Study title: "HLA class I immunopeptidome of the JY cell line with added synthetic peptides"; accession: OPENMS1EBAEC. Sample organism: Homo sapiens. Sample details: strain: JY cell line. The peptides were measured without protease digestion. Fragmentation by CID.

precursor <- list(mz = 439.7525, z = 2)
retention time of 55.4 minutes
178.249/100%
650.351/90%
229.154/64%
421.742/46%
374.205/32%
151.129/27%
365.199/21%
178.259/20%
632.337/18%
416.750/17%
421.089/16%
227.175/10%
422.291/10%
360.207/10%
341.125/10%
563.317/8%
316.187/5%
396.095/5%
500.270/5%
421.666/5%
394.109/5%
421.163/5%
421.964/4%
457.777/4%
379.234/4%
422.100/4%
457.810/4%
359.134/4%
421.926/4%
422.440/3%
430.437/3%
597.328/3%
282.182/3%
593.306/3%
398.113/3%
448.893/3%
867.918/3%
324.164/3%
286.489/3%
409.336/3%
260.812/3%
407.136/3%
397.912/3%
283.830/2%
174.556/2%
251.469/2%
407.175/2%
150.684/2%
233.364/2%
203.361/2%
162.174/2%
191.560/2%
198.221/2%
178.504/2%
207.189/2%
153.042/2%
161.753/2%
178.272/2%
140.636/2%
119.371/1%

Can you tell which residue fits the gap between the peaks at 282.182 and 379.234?
The distance between the peaks is 97.052, which fits the residue mass of proline (P), 97.053.

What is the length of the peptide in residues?
Length: 9 residues.

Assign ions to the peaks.
  229.15 y2 +PL
  316.19 y3 +S
  500.27 y5 +PS
  597.33 y6 +P
  282.18 b3 +IPA
  379.23 b4 +P
  563.32 b6 +PS
  650.35 b7 +S
  632.34 b7-H2O

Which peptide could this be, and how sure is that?
IPAPPSSPL, 99%

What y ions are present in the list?
y2, y3, y5 and y6.

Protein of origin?
CCR4-NOT transcription complex subunit 10 (CNOT10, Q9H9A5), residues 515 to 523.

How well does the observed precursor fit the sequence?
Theory gives m/z 439.7527; the error is then -0.5 ppm.

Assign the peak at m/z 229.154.
That's y2 at m/z 229.154, in other words the last 2 residues (PL), charge 1+.